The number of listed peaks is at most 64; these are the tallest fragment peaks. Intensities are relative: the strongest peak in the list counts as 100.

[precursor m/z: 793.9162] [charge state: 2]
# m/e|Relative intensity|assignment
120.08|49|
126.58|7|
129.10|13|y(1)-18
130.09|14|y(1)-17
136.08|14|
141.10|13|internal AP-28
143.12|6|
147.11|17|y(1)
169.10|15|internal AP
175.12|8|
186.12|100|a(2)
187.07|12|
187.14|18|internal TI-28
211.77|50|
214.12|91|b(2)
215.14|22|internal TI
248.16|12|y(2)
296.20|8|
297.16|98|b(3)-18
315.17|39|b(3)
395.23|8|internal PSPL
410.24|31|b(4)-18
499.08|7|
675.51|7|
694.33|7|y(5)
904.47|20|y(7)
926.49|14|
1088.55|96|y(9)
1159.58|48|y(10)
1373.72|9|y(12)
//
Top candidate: NVTIAPSPLWMQ(deam)TK - 0.95
Formula: C72H115N17O21S
Monoisotopic mass: 1585.8174 Da
Matched intensity: 79%
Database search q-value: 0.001
Species: Bacillus subtilis

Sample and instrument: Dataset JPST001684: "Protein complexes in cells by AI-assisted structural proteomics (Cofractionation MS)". Origin (species): Bacillus subtilis subsp. subtilis str. 168. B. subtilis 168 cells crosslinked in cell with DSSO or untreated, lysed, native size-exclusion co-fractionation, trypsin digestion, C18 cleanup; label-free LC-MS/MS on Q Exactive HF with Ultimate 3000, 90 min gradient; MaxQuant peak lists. Experimental condition: strain: 168. Digested with trypsin.